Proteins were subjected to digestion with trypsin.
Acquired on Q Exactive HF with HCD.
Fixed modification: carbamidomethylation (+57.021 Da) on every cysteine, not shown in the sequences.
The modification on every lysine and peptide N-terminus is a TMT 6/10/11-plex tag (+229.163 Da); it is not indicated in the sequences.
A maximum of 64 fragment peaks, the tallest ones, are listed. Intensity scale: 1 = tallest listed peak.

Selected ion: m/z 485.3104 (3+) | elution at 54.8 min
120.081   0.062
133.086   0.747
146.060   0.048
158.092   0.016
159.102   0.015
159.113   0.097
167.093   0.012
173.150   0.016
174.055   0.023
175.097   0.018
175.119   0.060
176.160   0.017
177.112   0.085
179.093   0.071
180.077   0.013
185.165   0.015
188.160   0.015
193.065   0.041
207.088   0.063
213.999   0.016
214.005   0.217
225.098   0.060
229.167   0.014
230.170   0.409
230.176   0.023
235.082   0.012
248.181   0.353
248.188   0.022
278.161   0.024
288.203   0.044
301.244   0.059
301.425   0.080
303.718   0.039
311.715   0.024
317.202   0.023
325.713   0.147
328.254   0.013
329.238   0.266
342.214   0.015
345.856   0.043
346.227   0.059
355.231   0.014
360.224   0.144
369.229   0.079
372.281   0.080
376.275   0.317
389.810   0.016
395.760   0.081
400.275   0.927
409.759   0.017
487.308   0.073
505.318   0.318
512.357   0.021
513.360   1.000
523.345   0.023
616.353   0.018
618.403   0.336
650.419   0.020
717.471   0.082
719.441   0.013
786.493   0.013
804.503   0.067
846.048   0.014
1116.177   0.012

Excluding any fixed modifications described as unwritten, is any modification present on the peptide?
No modification to report.

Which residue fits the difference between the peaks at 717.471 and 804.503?
The step is 87.032; serine (S) has residue mass 87.032 and matches it.

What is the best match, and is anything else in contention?
VAIHSVLEK (confident)

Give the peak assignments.
376.28 = y1 | 505.32 = y2 | 618.40 = y3 | 717.47 = y4 | 804.50 = y5 | 329.24 = b1 | 400.28 = b2 | 513.36 = b3 | 650.42 = b4 | 325.71 = b4(2+) | 369.23 = b5(2+) | 487.31 = y2-18 | 786.49 = y5-18 | 719.44 = b5-18 | 360.22 = b5-18(2+) | 409.76 = b6-18(2+) | 301.24 = a1 | 372.28 = a2 | 207.09 = internal-HS-18 | 225.10 = internal-HS | 230.17 = tag ion

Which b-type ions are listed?
b1, b2, b3, b4 and b5.

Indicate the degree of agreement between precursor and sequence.
Referenced to the computed m/z of 485.3096, the error is +1.6 ppm.

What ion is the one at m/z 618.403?
The ion at m/z 618.403 is y3, corresponding to the last 3 residues (LEK), charge 1+.

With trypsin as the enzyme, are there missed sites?
Zero.